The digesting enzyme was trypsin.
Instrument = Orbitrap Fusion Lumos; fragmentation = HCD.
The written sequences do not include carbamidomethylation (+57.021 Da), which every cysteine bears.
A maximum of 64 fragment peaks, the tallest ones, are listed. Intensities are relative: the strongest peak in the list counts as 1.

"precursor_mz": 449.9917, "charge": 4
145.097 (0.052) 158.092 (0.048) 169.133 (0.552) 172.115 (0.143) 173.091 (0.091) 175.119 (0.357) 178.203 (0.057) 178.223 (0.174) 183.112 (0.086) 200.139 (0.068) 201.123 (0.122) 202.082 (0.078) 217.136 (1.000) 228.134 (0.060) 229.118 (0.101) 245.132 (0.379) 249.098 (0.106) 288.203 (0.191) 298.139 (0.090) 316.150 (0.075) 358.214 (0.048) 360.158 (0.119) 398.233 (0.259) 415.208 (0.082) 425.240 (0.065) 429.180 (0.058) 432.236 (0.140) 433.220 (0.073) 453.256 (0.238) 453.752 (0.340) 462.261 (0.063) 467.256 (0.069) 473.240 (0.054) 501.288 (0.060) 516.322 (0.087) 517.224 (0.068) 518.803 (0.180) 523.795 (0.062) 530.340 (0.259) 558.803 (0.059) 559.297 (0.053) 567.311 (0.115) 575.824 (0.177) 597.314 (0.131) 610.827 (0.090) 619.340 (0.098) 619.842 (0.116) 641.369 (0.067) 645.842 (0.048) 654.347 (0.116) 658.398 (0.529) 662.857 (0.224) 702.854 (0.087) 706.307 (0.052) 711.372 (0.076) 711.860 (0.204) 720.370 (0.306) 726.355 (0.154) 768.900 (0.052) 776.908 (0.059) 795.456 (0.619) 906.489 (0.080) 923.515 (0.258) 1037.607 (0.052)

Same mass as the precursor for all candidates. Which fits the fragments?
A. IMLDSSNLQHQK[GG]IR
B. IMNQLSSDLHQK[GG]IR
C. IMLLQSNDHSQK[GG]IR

Answer: A
Matched b and y ions stand at 17 for A, 8 for B and 8 for C.

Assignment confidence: 99%
Peak identities: 158.092 (y1-NH3), 175.119 (y1), 200.139 (internal NL-CO), 201.123 (internal LD-CO), 202.082 (internal SN), 217.136 (a2), 228.134 (internal NL), 229.118 (internal LD), 245.132 (b2), 288.203 (y2), 298.139 (internal LDS-H2O), 316.150 (internal LDS), 358.214 (b3), 360.158 (internal MLD), 398.233 (y5++), 453.752 (y6-NH3++), 462.261 (y6++), 473.240 (b4), 518.803 (y7++), 530.340 (y3), 567.311 (y8-NH3++), 575.824 (y8++), 610.827 (y9-NH3++), 619.340 (y9++), 619.842 (y9++ isotope), 641.369 (y4-NH3), 654.347 (y10-NH3++), 658.398 (y4), 662.857 (y10++), 711.860 (y11-NH3++), 720.370 (y11++), 776.908 (y12++), 795.456 (y5), 906.489 (y6-NH3), 923.515 (y6)